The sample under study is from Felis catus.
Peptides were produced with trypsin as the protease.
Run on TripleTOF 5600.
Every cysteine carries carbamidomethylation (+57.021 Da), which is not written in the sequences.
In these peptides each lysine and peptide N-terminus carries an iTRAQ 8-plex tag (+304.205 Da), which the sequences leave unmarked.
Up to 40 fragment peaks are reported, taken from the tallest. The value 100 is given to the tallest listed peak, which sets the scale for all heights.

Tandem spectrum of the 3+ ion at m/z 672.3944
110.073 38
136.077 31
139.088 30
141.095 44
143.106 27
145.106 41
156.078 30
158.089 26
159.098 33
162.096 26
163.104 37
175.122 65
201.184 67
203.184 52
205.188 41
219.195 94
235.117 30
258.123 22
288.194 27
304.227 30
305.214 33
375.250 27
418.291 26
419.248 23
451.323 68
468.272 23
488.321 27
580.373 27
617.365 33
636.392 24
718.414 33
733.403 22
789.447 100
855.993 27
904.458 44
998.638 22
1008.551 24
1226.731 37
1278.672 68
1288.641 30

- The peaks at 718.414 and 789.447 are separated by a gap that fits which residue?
  Measured gap 71.033 versus residue mass 71.037: a match to alanine (A).

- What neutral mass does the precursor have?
  2014.161 Da, calculated as (m/z − 1.00728) × 3.

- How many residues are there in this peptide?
  The peptide has 12 residues.

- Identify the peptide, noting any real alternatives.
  {"KFNLDATELSIR": "very strong, 99%"}

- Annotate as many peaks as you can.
  y1 175.122
y4 488.321
y5 617.365
y6 718.414
y7 789.447
y8 904.458
y11 1278.672
b3 998.638
b5 1226.731
b10-NH3(2+) 855.993
whole tag 305.214

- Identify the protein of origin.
  t-SNARE coiled-coil homology domain-containing protein (STX6, A0ABI7WF67), residues 77 to 88.

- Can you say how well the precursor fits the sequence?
  By calculation the m/z is 672.3964, which means an error of -2.9 ppm.

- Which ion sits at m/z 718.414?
  You are looking at y6 at m/z 718.414, which corresponds to the last 6 residues (TELSIR), charge 1+.

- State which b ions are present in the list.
  b3 and b5.